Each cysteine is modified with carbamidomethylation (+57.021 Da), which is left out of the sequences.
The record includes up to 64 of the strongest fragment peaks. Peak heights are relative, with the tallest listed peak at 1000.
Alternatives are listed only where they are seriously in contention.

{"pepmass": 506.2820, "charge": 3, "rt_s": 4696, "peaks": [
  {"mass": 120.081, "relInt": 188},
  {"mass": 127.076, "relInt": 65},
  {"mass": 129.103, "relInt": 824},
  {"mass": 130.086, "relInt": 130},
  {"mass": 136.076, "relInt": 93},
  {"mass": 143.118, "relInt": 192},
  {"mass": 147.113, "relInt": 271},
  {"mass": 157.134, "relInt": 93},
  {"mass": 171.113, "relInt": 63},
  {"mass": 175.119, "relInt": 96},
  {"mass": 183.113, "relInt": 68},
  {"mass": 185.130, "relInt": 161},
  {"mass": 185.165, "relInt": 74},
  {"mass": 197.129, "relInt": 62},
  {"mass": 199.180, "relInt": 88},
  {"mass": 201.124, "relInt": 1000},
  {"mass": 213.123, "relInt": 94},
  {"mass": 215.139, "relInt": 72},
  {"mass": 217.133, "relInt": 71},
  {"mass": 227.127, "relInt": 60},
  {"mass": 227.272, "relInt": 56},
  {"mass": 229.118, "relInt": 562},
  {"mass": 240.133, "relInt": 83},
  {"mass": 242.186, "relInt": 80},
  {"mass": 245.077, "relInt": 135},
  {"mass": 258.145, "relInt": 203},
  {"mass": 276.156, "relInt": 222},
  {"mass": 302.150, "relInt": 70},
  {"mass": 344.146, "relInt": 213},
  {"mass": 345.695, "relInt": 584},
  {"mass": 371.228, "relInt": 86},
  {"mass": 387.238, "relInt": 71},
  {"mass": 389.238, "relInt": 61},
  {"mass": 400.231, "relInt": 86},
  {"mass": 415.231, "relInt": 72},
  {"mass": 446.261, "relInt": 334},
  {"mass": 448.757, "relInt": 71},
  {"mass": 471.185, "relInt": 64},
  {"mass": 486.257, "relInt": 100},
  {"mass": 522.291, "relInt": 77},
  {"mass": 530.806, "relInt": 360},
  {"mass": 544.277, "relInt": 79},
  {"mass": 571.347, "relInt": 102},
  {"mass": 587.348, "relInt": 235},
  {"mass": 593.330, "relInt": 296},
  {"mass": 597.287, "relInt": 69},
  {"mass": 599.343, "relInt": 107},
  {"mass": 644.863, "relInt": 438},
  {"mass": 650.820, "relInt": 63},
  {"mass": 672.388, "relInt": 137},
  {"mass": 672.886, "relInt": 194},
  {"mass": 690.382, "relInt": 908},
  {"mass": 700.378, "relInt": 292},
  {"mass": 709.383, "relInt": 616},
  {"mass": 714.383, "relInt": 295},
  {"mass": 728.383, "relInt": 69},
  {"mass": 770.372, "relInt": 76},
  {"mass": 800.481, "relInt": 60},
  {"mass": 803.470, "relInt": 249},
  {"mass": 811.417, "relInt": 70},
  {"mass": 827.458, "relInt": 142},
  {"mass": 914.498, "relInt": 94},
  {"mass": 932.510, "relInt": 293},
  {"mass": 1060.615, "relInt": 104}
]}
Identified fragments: [(147.113, "y1"), (276.156, "y2"), (389.238, "y3"), (446.261, "y4"), (593.330, "y5"), (690.382, "y6"), (345.695, "y6^2+"), (803.470, "y7"), (932.510, "y8"), (530.806, "y9^2+"), (587.348, "y10^2+"), (644.863, "y11^2+"), (709.383, "y12^2+"), (229.118, "b2"), (344.146, "b3"), (827.458, "b7"), (129.103, "y1-H2O"), (130.086, "y1-NH3"), (258.145, "y2-H2O"), (371.228, "y3-H2O"), (914.498, "y8-H2O"), (522.291, "y9-NH3^2+"), (700.378, "y12-H2O^2+"), (201.124, "a2"), (143.118, "int. GI-CO"), (171.113, "int. GI"), (242.186, "int. IK"), (245.077, "int. ED"), (302.150, "int. PFG"), (415.231, "int. LPFG"), (486.257, "int. EDIK"), (544.277, "int. PFGIE"), (120.081, "imm. F")]
Shortlist:
1. VEDIKELPFGIEK	99%
Modified residues: none
Chemical formula: C70H113N15O22
Calculated monoisotopic mass: 1515.8185 Da
Precursor error: +3.8 ppm
Matched intensity: 77%
Bond coverage: 12 of 12
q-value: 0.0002
Source protein: Serine/threonine-protein phosphatase (WBGene00102508, A0A2A6BZX7)
Residues: 797-809
Organism: Pristionchus pacificus
Stretches of unproven order: none

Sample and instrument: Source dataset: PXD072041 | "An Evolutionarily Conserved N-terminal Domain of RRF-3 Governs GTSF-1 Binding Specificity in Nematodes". Organisms in this study: Caenorhabditis briggsae and Pristionchus pacificus. Sample conditions: material: whole animals (gravid adults); genotype: wild type; treatment: IgG control (rabbit IgG); time: adult; extract: immunoprecipitation. The peptides come from proteins digested with trypsin. The spectra come from Q Exactive Plus, and fragmentation was by HCD.